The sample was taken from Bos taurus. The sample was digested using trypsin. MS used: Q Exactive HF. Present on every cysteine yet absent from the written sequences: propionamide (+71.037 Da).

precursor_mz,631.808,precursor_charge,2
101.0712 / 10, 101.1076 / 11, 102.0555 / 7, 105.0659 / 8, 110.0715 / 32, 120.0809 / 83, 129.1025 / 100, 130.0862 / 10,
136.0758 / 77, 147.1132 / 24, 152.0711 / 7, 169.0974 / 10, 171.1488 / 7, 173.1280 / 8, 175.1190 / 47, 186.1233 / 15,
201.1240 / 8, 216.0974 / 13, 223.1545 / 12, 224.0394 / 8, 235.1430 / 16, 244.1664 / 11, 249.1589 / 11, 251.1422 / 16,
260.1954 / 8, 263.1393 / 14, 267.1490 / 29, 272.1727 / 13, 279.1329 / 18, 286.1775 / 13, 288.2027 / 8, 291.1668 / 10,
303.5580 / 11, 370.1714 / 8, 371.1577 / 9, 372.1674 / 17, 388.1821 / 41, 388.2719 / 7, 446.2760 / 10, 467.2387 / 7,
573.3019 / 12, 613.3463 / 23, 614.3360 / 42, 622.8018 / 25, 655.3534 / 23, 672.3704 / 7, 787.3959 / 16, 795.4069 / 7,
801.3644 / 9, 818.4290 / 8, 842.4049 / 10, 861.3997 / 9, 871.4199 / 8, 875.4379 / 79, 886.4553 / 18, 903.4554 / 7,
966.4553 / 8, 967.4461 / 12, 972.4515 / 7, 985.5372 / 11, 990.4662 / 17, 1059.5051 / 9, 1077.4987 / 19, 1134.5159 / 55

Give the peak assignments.
120.08 = immonium F, 875.44 = y7, 136.08 = immonium Y, 1134.52 = y10, 175.12 = y1, 388.18 = b4, 622.80 = p-H2O^2+, 655.35 = y5, 1077.50 = y9, 990.47 = y8, 186.12 = b2, 101.11 = a1, 169.10 = b2-NH3, 371.16 = b4-NH3, 288.20 = y2, 370.17 = b4-H2O

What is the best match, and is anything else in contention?
1. KGSN[+0.9840]GYGFYLR, 99%

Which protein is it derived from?
Na(+)/H(+) exchange regulatory cofactor NHE-RF3 (PDZK1, Q3T0X8), residues 247 to 257.

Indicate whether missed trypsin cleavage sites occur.
1 missed, following K1.

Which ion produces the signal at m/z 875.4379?
Identity of m/z 875.4379: y7 - the last 7 residues (GYGFYLR), charge 1+.

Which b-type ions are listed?
b2 and b4.